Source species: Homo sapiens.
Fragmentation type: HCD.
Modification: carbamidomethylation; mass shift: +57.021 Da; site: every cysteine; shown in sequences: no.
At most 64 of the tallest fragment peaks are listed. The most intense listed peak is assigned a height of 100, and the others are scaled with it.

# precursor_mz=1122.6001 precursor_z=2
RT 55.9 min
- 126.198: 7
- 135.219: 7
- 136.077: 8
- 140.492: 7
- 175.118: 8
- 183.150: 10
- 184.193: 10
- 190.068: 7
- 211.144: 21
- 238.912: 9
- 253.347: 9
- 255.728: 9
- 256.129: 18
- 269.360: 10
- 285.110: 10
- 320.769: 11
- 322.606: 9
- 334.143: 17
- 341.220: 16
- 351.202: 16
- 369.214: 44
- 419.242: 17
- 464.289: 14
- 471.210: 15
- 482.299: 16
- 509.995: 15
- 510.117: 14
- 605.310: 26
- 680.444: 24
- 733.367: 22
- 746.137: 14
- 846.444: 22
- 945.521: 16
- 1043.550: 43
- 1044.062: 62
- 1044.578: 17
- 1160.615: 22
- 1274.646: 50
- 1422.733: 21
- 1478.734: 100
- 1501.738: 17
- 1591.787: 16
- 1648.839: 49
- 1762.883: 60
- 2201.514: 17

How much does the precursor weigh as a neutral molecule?
2243.186 Da, calculated as (m/z − 1.00728) × 2.

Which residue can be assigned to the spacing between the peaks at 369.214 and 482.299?
Spacing 113.085 -> leucine or isoleucine (L/I), residue mass 113.084.

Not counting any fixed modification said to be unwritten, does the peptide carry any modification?
No, nothing to report.

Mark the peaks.
y1+ +R 175.118 | y3+ +ML 419.242 | y5+ +AD 605.310 | y6+ +Q 733.367 | y7+ +L 846.444 | y8+ +V 945.521 | y10+ +SQ 1160.615 | y11+ +N 1274.646 | y13+ +GF 1478.734 | y15+ +GL 1648.839 | y16+ +N 1762.883 | y19++ +PLI 1043.550 | b3+ +SAP 256.129 | b4+ +L 369.214 | b5+ +I 482.299 | b4-H2O+ 351.202 | b5-H2O+ 464.289 | a4+ 341.220 | internal PL-CO 183.150 | internal PL 211.144

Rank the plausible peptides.
SAPLINGLGFNSQVLQADMLR
Confidence: 0.99
Next best: none